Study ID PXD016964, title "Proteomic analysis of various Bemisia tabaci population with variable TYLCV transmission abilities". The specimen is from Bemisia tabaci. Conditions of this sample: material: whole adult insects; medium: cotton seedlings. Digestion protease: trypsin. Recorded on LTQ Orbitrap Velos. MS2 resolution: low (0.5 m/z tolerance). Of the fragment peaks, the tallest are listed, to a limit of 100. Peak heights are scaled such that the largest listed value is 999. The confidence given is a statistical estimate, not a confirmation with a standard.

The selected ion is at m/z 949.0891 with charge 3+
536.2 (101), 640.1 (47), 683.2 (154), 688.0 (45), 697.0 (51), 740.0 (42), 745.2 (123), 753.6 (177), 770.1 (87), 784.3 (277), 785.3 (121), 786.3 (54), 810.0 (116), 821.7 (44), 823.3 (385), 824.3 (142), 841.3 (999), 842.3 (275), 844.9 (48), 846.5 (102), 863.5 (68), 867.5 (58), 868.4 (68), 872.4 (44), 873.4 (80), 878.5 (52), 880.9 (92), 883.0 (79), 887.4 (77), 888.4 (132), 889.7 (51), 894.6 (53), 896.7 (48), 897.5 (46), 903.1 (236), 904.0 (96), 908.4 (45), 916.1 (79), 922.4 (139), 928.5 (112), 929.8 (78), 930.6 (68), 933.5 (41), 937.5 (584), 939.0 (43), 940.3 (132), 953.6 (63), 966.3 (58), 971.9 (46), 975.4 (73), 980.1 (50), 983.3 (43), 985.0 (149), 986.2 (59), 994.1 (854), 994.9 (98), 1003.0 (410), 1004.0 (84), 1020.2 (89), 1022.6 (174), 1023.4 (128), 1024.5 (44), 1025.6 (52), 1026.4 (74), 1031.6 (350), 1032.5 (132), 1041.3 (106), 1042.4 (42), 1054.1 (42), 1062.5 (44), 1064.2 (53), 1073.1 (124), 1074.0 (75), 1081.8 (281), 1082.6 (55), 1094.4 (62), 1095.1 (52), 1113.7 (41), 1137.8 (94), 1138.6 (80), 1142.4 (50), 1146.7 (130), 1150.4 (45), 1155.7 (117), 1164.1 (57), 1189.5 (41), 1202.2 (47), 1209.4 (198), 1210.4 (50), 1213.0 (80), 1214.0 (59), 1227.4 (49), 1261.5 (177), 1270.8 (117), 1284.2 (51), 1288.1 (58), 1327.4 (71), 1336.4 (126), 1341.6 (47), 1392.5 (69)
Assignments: 841.3 = y_7, 994.1 = b_18-H2O(2+), 1003.0 = b_18(2+), 823.3 = y_7-H2O, 1031.6 = b_19(2+), 1081.8 = b_20(2+), 784.3 = y_6, 842.3 = y_7 iso1, 903.1 = b_16(2+), 1209.4 = y_11-H2O, 1261.5 = b_11-H2O or b_23-H2O(2+), 753.6 = b_13(2+), 1022.6 = b_19-H2O(2+), 683.2 = y_5, 824.3 = y_7-H2O iso1, 922.4 = y_8-H2O, 940.3 = y_8, 1146.7 = b_21-H2O(2+), 1336.4 = b_24(2+), 1073.1 = b_20-H2O(2+), 785.3 = y_6 iso1, 1155.7 = b_21(2+), 1270.8 = b_23(2+), 810.0 = b_14(2+), 1041.3 = y_9, 536.2 = y_4, 1213.0 = b_22(2+), 1392.5 = b_12, 1227.4 = y_11, 1042.4 = y_9 iso1
Likeliest peptide: C[Methylthio]GLNGKDDWEDLLIDATVGTFDDMR
Confidence: 99%
PTMs: methylthio (MMTS) blocking on C1 | Molecular formula: C120H185N31O43S3 | Precursor error: +1.8 ppm | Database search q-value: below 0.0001 | Measured neutral mass: 2844.245 Da